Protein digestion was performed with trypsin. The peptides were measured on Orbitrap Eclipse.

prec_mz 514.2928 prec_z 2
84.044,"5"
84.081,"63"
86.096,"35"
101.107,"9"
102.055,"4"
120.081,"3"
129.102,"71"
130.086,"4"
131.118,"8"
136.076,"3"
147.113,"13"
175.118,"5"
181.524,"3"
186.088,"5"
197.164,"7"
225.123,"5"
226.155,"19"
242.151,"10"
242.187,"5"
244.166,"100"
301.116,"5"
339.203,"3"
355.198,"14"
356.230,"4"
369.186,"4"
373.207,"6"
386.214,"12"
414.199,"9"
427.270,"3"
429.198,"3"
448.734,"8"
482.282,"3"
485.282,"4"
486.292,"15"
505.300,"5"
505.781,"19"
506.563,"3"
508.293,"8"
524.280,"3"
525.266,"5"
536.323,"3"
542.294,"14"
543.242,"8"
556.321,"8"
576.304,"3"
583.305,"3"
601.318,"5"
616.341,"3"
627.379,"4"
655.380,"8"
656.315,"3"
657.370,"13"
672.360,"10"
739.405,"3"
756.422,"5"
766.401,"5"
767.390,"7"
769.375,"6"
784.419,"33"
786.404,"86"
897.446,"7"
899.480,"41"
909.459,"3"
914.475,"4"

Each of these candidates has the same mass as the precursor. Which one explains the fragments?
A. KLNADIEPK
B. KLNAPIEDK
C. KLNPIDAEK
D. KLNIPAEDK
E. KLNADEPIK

KLNADIEPK (A). b and y ions with a match: 14 for A, 8 for B, 6 for C, 6 for D and 10 for E.

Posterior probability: 99%
Fragment annotation:
84.04  imm E-H2O
84.08  imm K-NH3
86.10  imm L/I
101.11  a1
102.06  imm E
129.10  y1-H2O
130.09  y1-NH3
147.11  y1
186.09  int NA
226.16  y2-H2O
242.19  b2
244.17  y2
301.12  int NAD
339.20  b3-NH3
355.20  y3-H2O
356.23  b3
373.21  y3
414.20  int LNAD
427.27  b4
429.20  int ADIE
486.29  y4
505.78  precursor-NH3++
524.28  b5-H2O
525.27  b5-NH3
542.29  b5
583.31  y5-H2O
601.32  y5
627.38  a6
655.38  b6
672.36  y6
756.42  a7
766.40  b7-H2O
767.39  b7-NH3
769.38  y7-NH3
784.42  b7
786.40  y7
899.48  y8